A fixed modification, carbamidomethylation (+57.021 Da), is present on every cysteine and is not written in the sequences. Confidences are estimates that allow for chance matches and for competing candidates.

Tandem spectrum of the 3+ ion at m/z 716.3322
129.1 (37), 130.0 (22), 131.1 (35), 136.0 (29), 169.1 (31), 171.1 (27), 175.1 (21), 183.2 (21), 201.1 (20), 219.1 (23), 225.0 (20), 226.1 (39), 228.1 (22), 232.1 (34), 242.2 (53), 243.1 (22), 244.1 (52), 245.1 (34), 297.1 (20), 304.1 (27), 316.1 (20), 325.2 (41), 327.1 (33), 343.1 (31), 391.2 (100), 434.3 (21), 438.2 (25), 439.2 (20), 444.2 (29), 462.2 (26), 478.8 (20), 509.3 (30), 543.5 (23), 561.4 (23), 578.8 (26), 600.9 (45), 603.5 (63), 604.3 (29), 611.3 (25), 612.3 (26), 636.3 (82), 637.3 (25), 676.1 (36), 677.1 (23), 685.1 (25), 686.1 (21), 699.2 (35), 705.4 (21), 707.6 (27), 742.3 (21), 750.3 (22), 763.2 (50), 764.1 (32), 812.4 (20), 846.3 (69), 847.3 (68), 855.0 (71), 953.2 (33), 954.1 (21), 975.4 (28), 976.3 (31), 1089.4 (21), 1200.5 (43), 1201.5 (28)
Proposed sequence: DKHMVMVDEADLSDVAPM[Oxidation]K
Posterior probability: 99%
Mods: oxidation on M18
Molecular formula: C89H147N23O32S3
Error: +0.1 ppm
Bond coverage: 12 of 18
Species: Drosophila melanogaster
Peak annotations: {"391.2": "y3", "462.2": "y4", "561.4": "y5", "676.1": "y6", "763.2": "y7", "244.1": "b2", "611.3": "b5", "742.3": "b6", "478.8": "b8++", "543.5": "b9++", "578.8": "b10++", "636.3": "b11++", "129.1": "y1-H2O", "444.2": "y4-H2O", "226.1": "b2-H2O", "764.1": "y7 isotope"}

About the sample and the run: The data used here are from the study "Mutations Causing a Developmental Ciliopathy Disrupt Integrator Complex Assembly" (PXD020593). The study covers Drosophila melanogaster and Homo sapiens. Enzymatic digestion was performed using trypsin. The experiment used Orbitrap Fusion as its mass spectrometer. The fragment scans are low resolution (about ±0.5 m/z).